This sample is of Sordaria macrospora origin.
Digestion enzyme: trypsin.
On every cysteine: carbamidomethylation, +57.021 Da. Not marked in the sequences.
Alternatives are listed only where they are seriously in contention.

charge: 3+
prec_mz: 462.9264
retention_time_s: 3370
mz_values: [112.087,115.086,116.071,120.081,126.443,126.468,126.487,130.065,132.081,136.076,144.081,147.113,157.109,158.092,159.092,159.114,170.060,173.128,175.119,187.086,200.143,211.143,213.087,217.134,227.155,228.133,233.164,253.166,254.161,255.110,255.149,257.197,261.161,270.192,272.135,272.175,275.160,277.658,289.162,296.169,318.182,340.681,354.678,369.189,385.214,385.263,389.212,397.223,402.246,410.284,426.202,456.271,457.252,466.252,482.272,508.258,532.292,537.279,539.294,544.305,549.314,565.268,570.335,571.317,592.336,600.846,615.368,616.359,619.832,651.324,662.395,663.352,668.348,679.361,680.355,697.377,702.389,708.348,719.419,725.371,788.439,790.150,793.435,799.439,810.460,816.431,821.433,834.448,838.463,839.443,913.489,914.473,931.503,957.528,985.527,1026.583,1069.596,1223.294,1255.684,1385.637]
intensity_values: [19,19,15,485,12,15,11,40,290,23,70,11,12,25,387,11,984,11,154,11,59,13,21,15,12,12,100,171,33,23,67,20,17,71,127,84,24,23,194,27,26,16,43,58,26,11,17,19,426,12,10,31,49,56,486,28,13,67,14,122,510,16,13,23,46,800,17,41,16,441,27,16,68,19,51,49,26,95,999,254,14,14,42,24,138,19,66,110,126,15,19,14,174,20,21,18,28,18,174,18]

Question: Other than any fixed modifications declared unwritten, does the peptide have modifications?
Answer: Yes. Present: deamidation on N5.

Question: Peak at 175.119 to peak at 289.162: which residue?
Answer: Here the gap is 114.043, a match for asparagine (N) with its residue mass of 114.043.

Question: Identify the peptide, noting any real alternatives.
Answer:
1) WLRPN[Deamidated]GLFINR [strong]

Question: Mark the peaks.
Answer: 175.119 y1; 289.162 y2; 402.246 y3; 549.314 y4; 275.160 y4(2+); 662.395 y5; 719.419 y6; 834.448 y7; 931.503 y8; 466.252 y8(2+); 544.305 y9(2+); 600.846 y10(2+); 456.271 b3; 668.348 b5; 725.371 b6; 838.463 b7; 985.527 b8; 157.109 y1-H2O; 158.092 y1-NH3; 272.135 y2-NH3; 385.214 y3-NH3; 532.292 y4-NH3; 702.389 y6-NH3; 914.473 y8-NH3; 592.336 y10-NH3(2+); 651.324 b5-NH3; 708.348 b6-NH3; 354.678 b6-NH3(2+); 821.433 b7-NH3; 272.175 a2; 697.377 a6; 810.460 a7; 957.528 a8; 457.252 precursor-NH3(3+); 213.087 internal-PN[Deamidated]; 228.133 internal-IN; 233.164 internal-LF-CO; 254.161 internal-RP; 261.161 internal-LF; 270.192 internal-LR; 318.182 internal-GLF; 369.189 internal-RPN[Deamidated]; 482.272 internal-LRPN[Deamidated]; 112.087 R-NH3 immonium; 120.081 F immonium; 159.092 W immonium